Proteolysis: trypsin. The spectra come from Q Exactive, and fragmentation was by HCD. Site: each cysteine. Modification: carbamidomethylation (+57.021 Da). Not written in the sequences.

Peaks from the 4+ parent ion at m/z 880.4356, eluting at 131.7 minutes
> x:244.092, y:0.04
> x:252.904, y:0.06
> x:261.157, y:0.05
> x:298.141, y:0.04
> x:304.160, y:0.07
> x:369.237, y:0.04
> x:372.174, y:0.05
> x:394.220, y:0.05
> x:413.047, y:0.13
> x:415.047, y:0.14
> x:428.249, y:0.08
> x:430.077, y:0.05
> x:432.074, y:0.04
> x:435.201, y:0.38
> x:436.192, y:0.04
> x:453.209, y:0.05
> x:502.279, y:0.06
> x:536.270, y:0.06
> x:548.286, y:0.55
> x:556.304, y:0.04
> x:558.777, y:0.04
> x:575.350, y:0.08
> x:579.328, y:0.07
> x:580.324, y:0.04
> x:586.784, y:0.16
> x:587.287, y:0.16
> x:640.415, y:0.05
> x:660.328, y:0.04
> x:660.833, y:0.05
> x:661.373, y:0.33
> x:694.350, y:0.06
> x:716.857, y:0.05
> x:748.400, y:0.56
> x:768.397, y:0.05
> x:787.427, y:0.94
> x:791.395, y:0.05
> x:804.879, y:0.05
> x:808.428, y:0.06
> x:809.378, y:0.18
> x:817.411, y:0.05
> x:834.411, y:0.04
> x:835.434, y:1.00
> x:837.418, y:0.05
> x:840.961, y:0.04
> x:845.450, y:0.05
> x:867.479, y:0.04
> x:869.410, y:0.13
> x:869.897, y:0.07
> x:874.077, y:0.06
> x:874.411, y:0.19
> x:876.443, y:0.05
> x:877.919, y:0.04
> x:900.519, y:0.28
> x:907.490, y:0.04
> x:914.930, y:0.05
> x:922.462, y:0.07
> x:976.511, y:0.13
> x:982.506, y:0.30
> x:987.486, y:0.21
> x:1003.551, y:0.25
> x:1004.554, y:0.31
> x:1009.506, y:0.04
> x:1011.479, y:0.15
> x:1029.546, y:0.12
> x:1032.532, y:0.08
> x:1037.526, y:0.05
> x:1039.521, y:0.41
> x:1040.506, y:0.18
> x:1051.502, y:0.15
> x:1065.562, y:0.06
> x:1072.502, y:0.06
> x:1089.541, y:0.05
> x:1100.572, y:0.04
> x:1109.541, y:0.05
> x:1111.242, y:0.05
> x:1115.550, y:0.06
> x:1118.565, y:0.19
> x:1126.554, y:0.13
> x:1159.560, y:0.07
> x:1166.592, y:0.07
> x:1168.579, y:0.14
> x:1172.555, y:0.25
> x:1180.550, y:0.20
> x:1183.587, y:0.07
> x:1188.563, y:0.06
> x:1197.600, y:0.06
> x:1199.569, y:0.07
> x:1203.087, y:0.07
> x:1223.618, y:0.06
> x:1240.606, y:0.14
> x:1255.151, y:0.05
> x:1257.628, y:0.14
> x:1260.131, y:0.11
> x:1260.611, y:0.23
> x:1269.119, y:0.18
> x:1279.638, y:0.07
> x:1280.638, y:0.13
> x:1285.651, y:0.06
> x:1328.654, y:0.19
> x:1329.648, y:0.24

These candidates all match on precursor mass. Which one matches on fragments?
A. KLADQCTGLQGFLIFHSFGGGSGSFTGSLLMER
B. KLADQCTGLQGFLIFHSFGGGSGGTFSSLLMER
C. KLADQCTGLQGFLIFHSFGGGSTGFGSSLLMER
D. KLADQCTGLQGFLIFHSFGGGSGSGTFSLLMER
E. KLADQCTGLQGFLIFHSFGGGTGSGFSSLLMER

Option E.

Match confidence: very strong, 99%
Matched peaks:
304.160	y2
435.201	y3
548.286	y4
661.373	y5
748.400	y6
835.434	y7
982.506	y8
1039.521	y9
1126.554	y10
1183.587	y11
428.249	b4
556.304	b5
874.411	b8
987.486	b9
1115.550	b10
1172.555	b11
586.784	b11^2+
660.328	b12^2+
716.857	b13^2+
1032.532	b18^2+
1089.541	b20^2+
1168.579	b22^2+
1240.606	b24^2+
1269.119	b25^2+
817.411	y7-H2O
1109.541	y10-NH3
1257.628	y24-H2O^2+
1159.560	b22-H2O^2+
1188.563	b23-NH3^2+
1260.131	b25-H2O^2+
1260.611	b25-NH3^2+
244.092	internal DQ
587.287	b11^2+ iso1
660.833	b12^2+ iso1